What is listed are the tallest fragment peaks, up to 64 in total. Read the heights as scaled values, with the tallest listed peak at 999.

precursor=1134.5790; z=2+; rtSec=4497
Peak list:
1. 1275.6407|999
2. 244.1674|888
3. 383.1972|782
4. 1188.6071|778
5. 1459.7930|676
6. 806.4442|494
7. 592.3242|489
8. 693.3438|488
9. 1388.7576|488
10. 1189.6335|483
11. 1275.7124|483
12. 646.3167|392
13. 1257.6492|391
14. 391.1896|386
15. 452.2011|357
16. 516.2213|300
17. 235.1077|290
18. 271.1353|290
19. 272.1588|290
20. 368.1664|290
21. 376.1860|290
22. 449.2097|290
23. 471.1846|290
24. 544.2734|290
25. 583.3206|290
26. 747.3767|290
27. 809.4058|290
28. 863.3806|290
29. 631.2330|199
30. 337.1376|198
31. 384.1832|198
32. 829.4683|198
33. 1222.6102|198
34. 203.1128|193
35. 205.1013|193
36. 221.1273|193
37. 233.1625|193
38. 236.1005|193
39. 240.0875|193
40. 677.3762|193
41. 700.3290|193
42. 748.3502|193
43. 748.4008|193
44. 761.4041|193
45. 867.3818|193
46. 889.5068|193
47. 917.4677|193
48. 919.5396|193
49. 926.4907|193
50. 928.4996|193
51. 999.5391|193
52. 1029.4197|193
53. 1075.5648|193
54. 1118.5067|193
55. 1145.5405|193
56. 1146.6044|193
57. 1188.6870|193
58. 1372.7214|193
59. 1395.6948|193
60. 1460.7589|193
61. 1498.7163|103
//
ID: NGVDFIYAISPGLDITFSNPK (fairly high, 90%)
Modifications: none | Chemical formula: C105H158N24O32 | Calculated monoisotopic mass: 2267.1474 Da | Mass error: -1.7 ppm | Share of listed intensity explained: 36% | Bond coverage: 9 of 20 | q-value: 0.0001 | Precursor neutral mass: 2267.143 Da | Order taken from the database: N1-V3, D4-I6, P11-D14, T16-N19, P20-K21
Matched peaks: y12 (1275.6407); y2 (244.1674); y11 (1188.6071); y14 (1459.7930); y7 (806.4442); y6 (693.3438); y13 (1388.7576); b6 (646.3167); y12-H2O (1257.6492); b3 (271.1353); int AIS (272.1588); int DFI (376.1860); b8-NH3 (863.3806)

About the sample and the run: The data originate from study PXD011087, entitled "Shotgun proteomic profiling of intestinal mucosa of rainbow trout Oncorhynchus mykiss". Material from Oncorhynchus mykiss was analysed. The protein sample was treated with trypsin for digestion. Spectrometer: TripleTOF 5600.